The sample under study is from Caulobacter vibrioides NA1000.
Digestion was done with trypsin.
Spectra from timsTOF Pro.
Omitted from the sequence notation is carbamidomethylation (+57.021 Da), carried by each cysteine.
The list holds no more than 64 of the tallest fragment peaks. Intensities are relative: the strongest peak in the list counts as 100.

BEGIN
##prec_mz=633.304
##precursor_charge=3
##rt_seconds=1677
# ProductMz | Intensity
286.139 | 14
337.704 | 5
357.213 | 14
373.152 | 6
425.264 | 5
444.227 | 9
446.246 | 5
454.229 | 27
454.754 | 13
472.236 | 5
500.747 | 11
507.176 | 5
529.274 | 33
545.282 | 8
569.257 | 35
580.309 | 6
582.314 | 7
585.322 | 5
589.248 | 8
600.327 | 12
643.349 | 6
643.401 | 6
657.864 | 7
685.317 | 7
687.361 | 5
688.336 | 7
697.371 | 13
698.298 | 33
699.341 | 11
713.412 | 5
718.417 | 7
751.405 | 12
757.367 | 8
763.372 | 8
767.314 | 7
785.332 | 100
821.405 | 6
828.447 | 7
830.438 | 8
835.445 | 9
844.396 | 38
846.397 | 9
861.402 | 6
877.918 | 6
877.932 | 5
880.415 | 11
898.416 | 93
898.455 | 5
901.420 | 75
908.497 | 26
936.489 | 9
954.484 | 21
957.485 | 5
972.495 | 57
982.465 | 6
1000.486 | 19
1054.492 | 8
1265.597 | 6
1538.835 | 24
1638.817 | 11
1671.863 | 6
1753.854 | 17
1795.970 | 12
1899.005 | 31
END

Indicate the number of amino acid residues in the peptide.
18 amino acid residues.

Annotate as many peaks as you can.
454.229  y4
569.257  y5
698.298  y6
785.332  y7
898.416  y8
1054.492  y10
685.317  y13²⁺
763.372  y14²⁺
1638.817  y15
1753.854  y16
529.274  b5
697.371  b7
844.396  b8
901.420  b9
1000.486  b10
500.747  b10²⁺
767.314  y7-H2O
880.415  y8-H2O
936.489  b10-CH4SO
982.465  b10-H2O
972.495  a10
357.213  internal GVLS
373.152  internal PAM[Oxidation]G
472.236  internal RPAM[Oxidation]

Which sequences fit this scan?
  GSDLRPAM[Oxidation]GVLSEDGSYK | very high, 99%

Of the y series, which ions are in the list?
y4, y5, y6, y7, y8, y10, y13, y14, y15 and y16.